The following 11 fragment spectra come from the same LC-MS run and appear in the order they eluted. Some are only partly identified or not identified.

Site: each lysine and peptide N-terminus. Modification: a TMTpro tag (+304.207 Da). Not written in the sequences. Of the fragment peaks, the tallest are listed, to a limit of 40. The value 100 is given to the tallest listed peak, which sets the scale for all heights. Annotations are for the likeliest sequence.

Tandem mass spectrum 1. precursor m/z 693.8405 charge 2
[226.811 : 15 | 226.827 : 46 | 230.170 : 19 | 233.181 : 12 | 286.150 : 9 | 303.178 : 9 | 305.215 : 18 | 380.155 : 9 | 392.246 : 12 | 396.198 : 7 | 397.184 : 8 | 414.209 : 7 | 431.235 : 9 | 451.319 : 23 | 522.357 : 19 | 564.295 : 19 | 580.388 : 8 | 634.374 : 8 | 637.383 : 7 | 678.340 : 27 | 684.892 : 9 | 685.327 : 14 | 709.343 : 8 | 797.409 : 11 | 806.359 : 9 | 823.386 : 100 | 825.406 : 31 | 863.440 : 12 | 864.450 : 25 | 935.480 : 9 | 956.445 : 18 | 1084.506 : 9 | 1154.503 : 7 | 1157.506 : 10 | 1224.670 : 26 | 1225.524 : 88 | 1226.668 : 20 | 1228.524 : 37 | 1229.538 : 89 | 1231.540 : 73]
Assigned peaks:
y2+ 303.178
y3+ 431.235
y5+ 709.343
y6+ 823.386
b3+ 564.295
b4+ 678.340
b5+ 825.406
b6+ 956.445
b7+ 1084.506
y2-NH3+ 286.150
y3-NH3+ 414.209
y6-NH3+ 806.359
a5+ 797.409
precursor-NH3++ 685.327
whole tag 305.215
Likeliest peptide: GSDNFMQQR
P(correct): 0.98
Alternatives: nothing close
Elemental formula: C51[13C]7H92N16[15N]2O19S
Bond coverage: 5 of 8

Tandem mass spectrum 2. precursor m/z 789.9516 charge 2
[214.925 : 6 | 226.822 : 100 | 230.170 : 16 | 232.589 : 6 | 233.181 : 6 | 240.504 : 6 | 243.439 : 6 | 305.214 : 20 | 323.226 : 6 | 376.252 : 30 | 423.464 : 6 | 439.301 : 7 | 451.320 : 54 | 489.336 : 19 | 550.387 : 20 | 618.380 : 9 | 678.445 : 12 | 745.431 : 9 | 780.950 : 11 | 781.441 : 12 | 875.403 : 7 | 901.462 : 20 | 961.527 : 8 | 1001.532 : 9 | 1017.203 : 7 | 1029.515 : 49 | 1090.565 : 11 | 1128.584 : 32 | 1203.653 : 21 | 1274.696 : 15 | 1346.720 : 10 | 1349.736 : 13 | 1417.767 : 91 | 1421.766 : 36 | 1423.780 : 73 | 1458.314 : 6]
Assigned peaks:
y1+ 451.320
y2+ 550.387
y3+ 678.445
y6+ 961.527
y7+ 1090.565
y8+ 1203.653
b1+ 376.252
b2+ 489.336
b3+ 618.380
b6+ 901.462
b7+ 1029.515
b8+ 1128.584
precursor-H2O++ 780.950
precursor-NH3++ 781.441
whole tag 305.214
Likeliest peptide: ALEN(-17.03)GEQVK
P(correct): 0.70
Alternatives: nothing close

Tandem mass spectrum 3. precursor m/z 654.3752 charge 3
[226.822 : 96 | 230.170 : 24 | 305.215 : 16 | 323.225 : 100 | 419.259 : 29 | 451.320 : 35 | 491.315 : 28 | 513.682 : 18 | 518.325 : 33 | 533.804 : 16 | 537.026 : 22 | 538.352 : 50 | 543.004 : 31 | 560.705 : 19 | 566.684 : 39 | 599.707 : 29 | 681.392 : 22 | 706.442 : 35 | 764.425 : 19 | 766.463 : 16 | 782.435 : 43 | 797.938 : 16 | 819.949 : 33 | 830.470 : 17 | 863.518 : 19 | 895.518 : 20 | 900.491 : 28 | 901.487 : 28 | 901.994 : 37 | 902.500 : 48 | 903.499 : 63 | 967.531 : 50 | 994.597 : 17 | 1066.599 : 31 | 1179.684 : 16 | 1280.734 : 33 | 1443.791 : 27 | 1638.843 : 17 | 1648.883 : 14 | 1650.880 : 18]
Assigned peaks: none
Likeliest peptide: no peptide assigned

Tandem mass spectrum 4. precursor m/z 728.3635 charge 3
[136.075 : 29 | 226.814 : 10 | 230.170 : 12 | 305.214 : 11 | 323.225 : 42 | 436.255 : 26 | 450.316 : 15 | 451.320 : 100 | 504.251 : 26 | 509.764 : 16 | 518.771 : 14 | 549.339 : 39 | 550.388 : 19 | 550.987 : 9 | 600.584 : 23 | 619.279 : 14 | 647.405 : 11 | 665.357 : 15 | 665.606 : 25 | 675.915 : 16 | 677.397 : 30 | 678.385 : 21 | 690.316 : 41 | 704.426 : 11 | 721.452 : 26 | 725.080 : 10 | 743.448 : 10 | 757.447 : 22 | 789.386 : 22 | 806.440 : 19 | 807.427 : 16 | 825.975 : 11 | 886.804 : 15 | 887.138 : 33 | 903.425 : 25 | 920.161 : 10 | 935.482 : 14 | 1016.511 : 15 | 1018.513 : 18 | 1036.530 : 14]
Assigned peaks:
y5+ 504.251
y6+ 619.279
y7+ 690.316
y8+ 789.386
y9+ 903.425
y10+ 1016.511
b1+ 436.255
b2+ 549.339
b3+ 677.397
b4+ 806.440
b5+ 935.482
b6+ 1036.530
b6-H2O+ 1018.513
whole tag 305.214
Likeliest peptide: MIQEQ(+0.98)TMLNVADNSGAR
P(correct): 0.75
Alternatives: MIQ(+0.98)EQTMLNVADNSGAR (confidence 0.20)
The doubt is over which residue is modified.

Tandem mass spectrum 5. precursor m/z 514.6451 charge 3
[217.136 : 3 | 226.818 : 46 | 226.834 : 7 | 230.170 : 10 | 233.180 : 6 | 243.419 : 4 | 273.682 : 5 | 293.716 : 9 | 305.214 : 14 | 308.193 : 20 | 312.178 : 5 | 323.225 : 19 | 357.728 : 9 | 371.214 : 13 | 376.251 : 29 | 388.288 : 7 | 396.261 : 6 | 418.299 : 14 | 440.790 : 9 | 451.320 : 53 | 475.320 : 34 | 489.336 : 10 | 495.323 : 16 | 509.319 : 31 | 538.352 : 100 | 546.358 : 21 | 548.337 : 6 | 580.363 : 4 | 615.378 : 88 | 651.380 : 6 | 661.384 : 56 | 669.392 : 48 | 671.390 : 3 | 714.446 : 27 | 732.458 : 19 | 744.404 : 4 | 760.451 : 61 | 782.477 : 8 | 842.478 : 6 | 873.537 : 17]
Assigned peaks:
y1+ 451.320
y2+ 538.352
y3+ 669.392
y4+ 782.477
b1+ 376.251
b2+ 475.320
b3+ 546.358
b4+ 661.384
b5+ 760.451
b6+ 873.537
y3-H2O+ 651.380
a5+ 732.458
whole tag 305.214
Likeliest peptide: AVAS(+27.99)VLMSK
P(correct): 0.90
Alternatives: nothing close
Elemental formula: C56[13C]14H122N12[15N]4O19S
Bond coverage: 8 of 8

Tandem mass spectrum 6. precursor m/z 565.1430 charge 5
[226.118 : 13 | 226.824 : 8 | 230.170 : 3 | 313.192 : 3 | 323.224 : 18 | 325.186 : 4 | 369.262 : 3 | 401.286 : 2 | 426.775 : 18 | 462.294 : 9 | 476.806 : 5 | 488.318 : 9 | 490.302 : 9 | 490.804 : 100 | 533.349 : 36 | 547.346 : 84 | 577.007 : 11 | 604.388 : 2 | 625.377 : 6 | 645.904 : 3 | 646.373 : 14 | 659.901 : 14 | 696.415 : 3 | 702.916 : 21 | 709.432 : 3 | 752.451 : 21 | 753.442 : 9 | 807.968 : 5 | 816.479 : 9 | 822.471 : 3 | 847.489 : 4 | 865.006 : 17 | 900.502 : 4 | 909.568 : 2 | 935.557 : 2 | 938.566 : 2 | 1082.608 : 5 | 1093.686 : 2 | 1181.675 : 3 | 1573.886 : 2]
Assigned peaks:
y11++ 752.451
y12++ 816.479
y13++ 865.006
y13+++ 577.007
b1++ 369.262
b2++ 426.775
b3++ 462.294
b4++ 490.804
b5+ 1093.686
b5++ 547.346
b7++ 659.901
b16+++ 753.442
y12-NH3++ 807.968
PQ internal 226.118
Likeliest peptide: KDAGIPQILSFGGHS(+27.99)LIK
P(correct): 0.20
Alternatives: KDAGIPQILS(+27.99)FGGHSLIK (confidence 0.15)
The doubt is over which residue is modified.

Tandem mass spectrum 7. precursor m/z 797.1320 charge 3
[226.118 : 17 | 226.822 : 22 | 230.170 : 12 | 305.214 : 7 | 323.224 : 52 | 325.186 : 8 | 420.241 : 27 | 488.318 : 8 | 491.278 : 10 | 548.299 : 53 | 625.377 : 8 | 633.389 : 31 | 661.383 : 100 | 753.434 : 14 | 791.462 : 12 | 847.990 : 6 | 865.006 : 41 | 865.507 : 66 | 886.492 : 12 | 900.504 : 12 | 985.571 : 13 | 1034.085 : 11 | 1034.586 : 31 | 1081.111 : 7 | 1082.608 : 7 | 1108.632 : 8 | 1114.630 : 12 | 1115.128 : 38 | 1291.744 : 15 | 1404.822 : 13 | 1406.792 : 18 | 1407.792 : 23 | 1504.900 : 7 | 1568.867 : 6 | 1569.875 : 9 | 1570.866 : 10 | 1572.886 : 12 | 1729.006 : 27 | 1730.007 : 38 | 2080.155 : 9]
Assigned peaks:
y13+ 1729.006
y13++ 865.006
y16++ 985.571
b1+ 420.241
b2+ 491.278
b3+ 548.299
b4+ 661.383
b6+ 886.492
a4+ 633.389
whole tag 305.214
y13++ isotope 865.507
y13+ isotope 1730.007
Likeliest peptide: DAGIPQILSFGGHS(+27.99)LIK
P(correct): 0.15
Alternatives: DAGIPQILS(+27.99)FGGHSLIK (confidence 0.10)
The doubt is over which residue is modified.

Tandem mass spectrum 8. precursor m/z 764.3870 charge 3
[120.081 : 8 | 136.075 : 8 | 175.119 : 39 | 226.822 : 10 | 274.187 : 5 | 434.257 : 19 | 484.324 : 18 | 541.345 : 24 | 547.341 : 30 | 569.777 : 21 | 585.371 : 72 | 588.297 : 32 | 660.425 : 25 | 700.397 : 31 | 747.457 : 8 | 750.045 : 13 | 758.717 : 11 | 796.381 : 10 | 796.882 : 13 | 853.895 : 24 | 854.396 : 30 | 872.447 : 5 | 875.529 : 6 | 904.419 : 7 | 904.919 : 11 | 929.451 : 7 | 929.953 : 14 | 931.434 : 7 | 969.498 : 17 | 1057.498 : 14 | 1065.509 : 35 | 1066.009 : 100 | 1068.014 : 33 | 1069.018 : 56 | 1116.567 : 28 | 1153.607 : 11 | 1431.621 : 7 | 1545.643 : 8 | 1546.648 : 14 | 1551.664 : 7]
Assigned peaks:
y1+ 175.119
y2+ 274.187
y4+ 484.324
y5+ 585.371
y6+ 700.397
y8+ 872.447
y9+ 969.498
y10+ 1116.567
y16++ 929.451
b1+ 434.257
b2+ 547.341
b3+ 660.425
b4+ 747.457
precursor-NH3+++ 758.717
Imm-F 120.081
Imm-Y 136.075
y16++ isotope 929.953
Likeliest peptide: ELLSQYDFPGDDTPIVR and a sodium ion in place of a proton (+21.982 Da), position not fixed by the fragments
P(correct): 0.90
Alternatives: nothing close

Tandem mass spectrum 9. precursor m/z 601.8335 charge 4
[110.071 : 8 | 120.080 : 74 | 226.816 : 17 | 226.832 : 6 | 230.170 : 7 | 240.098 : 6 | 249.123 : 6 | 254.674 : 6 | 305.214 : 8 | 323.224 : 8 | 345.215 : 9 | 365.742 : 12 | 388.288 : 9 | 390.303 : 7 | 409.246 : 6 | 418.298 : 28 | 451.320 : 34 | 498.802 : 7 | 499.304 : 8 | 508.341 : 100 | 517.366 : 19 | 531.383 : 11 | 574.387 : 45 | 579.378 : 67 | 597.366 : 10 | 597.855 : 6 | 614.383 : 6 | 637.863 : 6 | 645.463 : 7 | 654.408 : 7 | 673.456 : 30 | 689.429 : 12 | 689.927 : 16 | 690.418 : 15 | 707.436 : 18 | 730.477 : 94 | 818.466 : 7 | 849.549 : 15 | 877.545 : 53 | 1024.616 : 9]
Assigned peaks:
y1+ 451.320
y2+ 508.341
y2++ 254.674
y3+ 579.378
y4+ 707.436
b1+ 418.298
b2+ 517.366
b3+ 574.387
b4+ 673.456
b5+ 730.477
b6+ 877.545
b7+ 1024.616
y4-H2O+ 689.429
y5-NH3+ 818.466
a1+ 390.303
a4+ 645.463
a6+ 849.549
FT internal 249.123
Imm-F 120.080
whole tag 305.214
Likeliest peptide: LVGVGFFTSGGN(+0.98)GAQQAGK
P(correct): 0.85
Alternatives: nothing close
Elemental formula: C95[13C]14H172N24[15N]4O32
Bond coverage: 11 of 18

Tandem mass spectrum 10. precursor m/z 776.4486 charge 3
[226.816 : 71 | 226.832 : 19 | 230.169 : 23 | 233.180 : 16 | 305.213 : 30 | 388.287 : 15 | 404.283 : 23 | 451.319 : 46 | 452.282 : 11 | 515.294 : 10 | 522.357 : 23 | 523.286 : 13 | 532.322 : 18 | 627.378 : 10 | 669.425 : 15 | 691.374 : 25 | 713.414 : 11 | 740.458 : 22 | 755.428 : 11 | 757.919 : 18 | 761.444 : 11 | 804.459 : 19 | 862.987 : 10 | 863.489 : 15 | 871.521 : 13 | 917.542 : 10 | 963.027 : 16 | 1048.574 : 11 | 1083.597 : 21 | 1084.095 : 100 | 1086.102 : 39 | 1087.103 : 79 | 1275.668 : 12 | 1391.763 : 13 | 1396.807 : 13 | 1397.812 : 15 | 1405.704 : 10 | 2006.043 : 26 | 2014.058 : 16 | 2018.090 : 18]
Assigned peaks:
y4+ 532.322
y11+ 1275.668
b1+ 404.283
b8++ 757.919
b10++ 862.987
y4-NH3+ 515.294
whole tag 305.213
b10++ isotope 863.489
Likeliest peptide: VSKEET(+27.99)FGPLAPLFR
P(correct): 0.35
Alternatives: nothing close

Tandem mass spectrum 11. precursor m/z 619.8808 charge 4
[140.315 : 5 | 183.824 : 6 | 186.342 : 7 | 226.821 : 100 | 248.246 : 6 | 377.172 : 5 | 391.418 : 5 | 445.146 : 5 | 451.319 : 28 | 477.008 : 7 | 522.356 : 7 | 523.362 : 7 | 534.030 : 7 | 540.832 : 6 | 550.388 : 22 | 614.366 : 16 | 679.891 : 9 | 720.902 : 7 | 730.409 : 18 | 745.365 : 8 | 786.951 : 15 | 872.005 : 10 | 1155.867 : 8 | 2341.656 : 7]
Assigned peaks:
y1+ 451.319
y2+ 550.388
b4++ 540.832
b5++ 614.366
b6++ 679.891
b7++ 730.409
b8++ 786.951
b10++ 872.005
Likeliest peptide: LKDN(+0.98)FMTLLGAIVK
P(correct): 0.95
Alternatives: nothing close
Elemental formula: C96[13C]21H197N19[15N]6O29S
Bond coverage: 8 of 13
Species: Bdellovibrio bacteriovorus

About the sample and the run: Peptides were generated by digestion with trypsin. Tandem mass spectra were obtained on Orbitrap Fusion Lumos.